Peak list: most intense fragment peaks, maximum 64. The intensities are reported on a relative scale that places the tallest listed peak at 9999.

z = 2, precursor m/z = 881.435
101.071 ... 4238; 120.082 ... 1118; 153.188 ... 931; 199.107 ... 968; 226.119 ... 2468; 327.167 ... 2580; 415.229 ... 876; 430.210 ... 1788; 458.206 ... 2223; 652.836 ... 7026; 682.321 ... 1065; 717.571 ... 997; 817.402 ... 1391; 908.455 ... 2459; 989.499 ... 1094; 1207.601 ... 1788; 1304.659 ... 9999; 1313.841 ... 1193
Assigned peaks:
mz,ion
908.455,y8
1207.601,y11
1304.659,y12
652.836,y12++
199.107,b2
327.167,b3
458.206,b4
430.210,a4
226.119,int PQ
101.071,imm. Q
120.082,imm. F
Potential peptides:
  TPQMPPTTPSSSFFTK(+8): 90%
Modifications: a heavy SILAC label on K16; Explained intensity: 83%; Backbone bonds with an ion: 5 of 15; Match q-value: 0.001; Protein match: Gamma-interferon-inducible protein 16 (IFI16, Q16666); Taxon: Homo sapiens; Neutral mass: 1760.855 Da; Residues whose order the peaks leave open: T1-P2, P6-T8, P9-K16

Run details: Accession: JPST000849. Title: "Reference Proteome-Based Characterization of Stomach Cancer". The sample is from Homo sapiens. Conditions of this sample: strain: SNU-1; material: cells; health: stomach cancer; fraction: fraction 7. The protease here was trypsin. Which instrument and fragmentation? Q Exactive and HCD.